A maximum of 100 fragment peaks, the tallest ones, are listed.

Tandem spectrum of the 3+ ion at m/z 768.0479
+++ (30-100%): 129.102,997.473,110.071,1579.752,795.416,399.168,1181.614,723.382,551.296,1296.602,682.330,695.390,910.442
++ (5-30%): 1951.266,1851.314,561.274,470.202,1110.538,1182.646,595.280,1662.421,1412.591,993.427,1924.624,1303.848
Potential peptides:
#1 KATGVEHPWDAISDLMFTQR, 90%
Formula: C102H156N28O31S; Matched intensity: 64%; Cleavages seen: 8 of 19; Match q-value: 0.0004; Neutral mass: 2301.122 Da; Stretches of unproven order: K1-H7, P8-W9, A11-I12, F17-R20
Ions assigned:
551.296,y4
682.330,y5
795.416,y6
910.442,y7
997.473,y8
1181.614,y10
1296.602,y11
1579.752,y13
723.382,b7
561.274,b10++
399.168,int. PWD
470.202,int. PWDA
110.071,imm. H

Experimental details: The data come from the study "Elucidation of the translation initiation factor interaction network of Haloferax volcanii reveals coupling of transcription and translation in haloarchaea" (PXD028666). The sample was sourced from Haloferax volcanii. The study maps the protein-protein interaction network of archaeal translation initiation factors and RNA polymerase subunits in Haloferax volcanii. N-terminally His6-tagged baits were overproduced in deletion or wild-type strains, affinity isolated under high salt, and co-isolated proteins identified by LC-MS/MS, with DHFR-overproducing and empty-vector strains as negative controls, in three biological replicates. Experimental condition: material: cytoplasmic extract, nickel affinity eluate; extract: His6-tag co-affinity isolation, tryptic digest. Enzyme: trypsin. Data were collected with HCD fragmentation on LTQ Orbitrap Velos.